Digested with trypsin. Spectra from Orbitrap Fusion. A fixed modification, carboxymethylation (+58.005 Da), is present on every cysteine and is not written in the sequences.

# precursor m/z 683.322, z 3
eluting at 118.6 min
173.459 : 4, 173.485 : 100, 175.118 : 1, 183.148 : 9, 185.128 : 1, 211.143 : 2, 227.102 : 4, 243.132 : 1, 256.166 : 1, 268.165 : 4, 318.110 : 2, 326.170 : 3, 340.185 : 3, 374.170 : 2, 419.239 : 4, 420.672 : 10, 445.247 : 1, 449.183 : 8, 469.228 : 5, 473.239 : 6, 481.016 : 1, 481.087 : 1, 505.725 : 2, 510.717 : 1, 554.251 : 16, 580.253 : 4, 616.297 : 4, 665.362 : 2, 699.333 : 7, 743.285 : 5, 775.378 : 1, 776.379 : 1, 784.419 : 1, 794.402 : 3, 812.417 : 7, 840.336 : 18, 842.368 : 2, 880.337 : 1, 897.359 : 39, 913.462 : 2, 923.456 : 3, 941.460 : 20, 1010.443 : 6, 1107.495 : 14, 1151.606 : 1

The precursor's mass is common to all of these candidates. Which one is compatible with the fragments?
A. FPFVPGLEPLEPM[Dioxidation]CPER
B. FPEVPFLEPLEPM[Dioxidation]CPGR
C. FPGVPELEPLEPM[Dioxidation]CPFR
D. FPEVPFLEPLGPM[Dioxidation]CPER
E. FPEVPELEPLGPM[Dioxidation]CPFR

Candidate E, FPEVPELEPLGPM[Dioxidation]CPFR. Matched ions (b and y): 1 for A, 3 for B, 6 for C, 3 for D and 18 for E.

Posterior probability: 90%
Fragment ions:
- y1, 175.118
- y3, 419.239
- y4, 580.253
- y5, 743.285
- y6, 840.336
- y6++, 420.672
- y7, 897.359
- y7++, 449.183
- y8, 1010.443
- y8++, 505.725
- y9, 1107.495
- y9++, 554.251
- b3, 374.170
- b4, 473.239
- b6, 699.333
- b7, 812.417
- b8, 941.460
- b10, 1151.606
- y7-NH3, 880.337
- b7-H2O, 794.402
- b8-H2O, 923.456
- a4, 445.247
- a7, 784.419
- a8, 913.462
- int. PL-CO, 183.148
- int. PL, 211.143
- int. PE, 227.102
- int. EL, 243.132
- int. PLG, 268.165
- int. GPM[Dioxidation], 318.110
- int. PEV, 326.170
- int. PEL, 340.185
- int. PELE, 469.228